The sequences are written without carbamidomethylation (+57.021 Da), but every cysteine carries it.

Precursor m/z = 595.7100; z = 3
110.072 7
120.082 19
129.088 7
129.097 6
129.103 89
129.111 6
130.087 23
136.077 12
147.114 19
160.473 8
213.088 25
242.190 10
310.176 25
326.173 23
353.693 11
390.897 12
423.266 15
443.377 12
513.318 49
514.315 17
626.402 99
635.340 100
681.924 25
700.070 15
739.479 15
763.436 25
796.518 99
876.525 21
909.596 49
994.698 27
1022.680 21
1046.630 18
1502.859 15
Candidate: GRLSVILGLLKPDLYK
Confidence: 0.99
Elemental formula: C84H145N21O21
Calculated mass: 1784.0924 Da
Protein match: TELO2-interacting protein 2 (TTI2, Q6NXR4)
Location: 201-216
Taxon: Homo sapiens
Neutral mass: 1784.108 Da
Residues whose order the peaks leave open: G1-V5, P12-D13
Marked peaks:
| m/z | ion |
|---|---|
| 129.103 | y(1)-H2O |
| 130.087 | y(1)-NH3 |
| 136.077 | immonium Y |
| 147.114 | y(1) |
| 213.088 | internal-PD |
| 242.190 | internal-LK |
| 310.176 | y(2) |
| 326.173 | internal-PDL |
| 423.266 | y(3) |
| 513.318 | b(5) |
| 626.402 | b(6) |
| 635.340 | y(5) |
| 681.924 | b(13)++ |
| 739.479 | b(7) |
| 763.436 | y(6) |
| 796.518 | b(8) |
| 876.525 | y(7) |
| 909.596 | b(9) |
| 1022.680 | b(10) |
| 1046.630 | y(9) |

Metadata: Organism of origin: Homo sapiens. The digest was prepared with trypsin. Fragmentation mode: HCD.